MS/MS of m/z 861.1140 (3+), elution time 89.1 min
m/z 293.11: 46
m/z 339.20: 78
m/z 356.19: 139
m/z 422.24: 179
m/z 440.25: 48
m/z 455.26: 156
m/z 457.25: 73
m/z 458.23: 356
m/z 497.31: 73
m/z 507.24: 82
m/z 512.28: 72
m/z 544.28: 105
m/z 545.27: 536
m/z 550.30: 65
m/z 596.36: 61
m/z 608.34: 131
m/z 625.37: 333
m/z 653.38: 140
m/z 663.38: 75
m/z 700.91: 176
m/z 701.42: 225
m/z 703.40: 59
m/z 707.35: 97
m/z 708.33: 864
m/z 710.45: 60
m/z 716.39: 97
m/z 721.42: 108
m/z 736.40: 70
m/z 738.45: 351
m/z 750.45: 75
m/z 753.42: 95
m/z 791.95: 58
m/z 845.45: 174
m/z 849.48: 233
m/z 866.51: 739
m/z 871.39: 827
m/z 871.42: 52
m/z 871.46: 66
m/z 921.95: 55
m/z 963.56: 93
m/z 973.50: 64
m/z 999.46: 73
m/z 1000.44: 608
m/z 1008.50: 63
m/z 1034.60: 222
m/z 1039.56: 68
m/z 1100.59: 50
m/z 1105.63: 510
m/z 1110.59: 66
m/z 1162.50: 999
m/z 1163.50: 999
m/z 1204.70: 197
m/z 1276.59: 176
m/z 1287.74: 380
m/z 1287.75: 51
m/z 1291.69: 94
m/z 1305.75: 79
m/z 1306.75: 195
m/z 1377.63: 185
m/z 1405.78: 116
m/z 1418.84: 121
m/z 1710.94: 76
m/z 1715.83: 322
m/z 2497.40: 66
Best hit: IQNVGLLQPAAVTLYEYYSPDAR
Conf.: 50%
Runners-up: IQNVGLLQPAAVTIYEYYSPDAR (prob. 50%)
Mass alone cannot separate the I and L versions.
Neutral mass: 2580.320 Da
Identified fragments (first sequence): 458.23 [y4]; 545.27 [y5 +S]; 708.33 [y6 +Y]; 871.39 [y7 +Y]; 1000.44 [y8 +E]; 1163.50 [y9 +Y]; 1276.59 [y10 +L]; 1377.63 [y11 +T]; 1715.83 [y15]; 356.19 [b3 +IQN]; 455.26 [b4 +V]; 512.28 [b5 +G]; 625.37 [b6 +L]; 738.45 [b7 +L]; 866.51 [b8 +Q]; 963.56 [b9 +P]; 1034.60 [b10 +A]; 1105.63 [b11 +A]; 1204.70 [b12 +V]; 1305.75 [b13 +T]; 1418.84 [b14 +L]; 1710.94 [b16 +YE]; 608.34 [b6-NH3]; 721.42 [b7-NH3]; 849.48 [b8-NH3]; 1287.74 [b13-H2O]; 710.45 [a7]; 293.11 [int YE]; 339.20 [int LQP]; 440.25 [int PAAVT]; 507.24 [int TLYE]

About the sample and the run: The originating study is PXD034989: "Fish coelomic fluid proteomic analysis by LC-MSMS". Protease: trypsin. The data come from timsTOF Pro.